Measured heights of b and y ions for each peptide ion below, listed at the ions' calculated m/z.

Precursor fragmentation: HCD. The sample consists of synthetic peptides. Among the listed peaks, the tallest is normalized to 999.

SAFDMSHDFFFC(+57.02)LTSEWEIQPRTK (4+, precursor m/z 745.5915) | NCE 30
147.1128 73 y1
159.0764 521 b2
501.3144 999 y4
529.2931 107 y8²⁺
629.3729 567 y5
637.3304 96 y10²⁺
687.8542 423 y11²⁺
744.3963 351 y12²⁺
824.4116 398 y13²⁺
871.4996 497 y7
897.9458 118 y14²⁺
941.0965 131 y22³⁺
1038.3986 354 b9
1057.5789 499 y8
1185.4669 346 b10
1273.6536 330 y10
1374.7012 133 y11

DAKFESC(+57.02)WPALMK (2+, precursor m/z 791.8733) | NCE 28
147.1128 668 y1
187.0713 95 b2
278.1533 647 y2
315.1663 339 b3
391.2374 236 y3
462.2347 601 b4
559.3272 996 y5
591.2773 386 b5
596.7582 109 b10²⁺
678.3093 116 b6
698.8412 999 y11²⁺
734.3598 703 y12²⁺
745.4066 260 y6
838.3400 186 b7
905.4372 232 y7
992.4692 620 y8
1024.4193 201 b8
1121.5118 730 y9
1192.5092 140 b10
1268.5802 795 y10
1305.5933 150 b11
1436.6337 57 b12

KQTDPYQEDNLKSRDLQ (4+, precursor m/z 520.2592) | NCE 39
147.0764 396 y1
257.1608 77 b2
260.1605 103 y2
358.2085 283 b3
373.7114 80 y6²⁺
473.2354 999 b4
487.2749 192 y8²⁺
531.2885 95 y4
544.7884 109 y9²⁺
570.2882 461 b5
609.3097 263 y10²⁺
618.3206 719 y5
673.3389 182 y11²⁺
733.3515 99 b6
746.4155 744 y6
859.4996 155 y7
973.5425 103 y8
1088.5695 137 y9
1217.6121 36 y10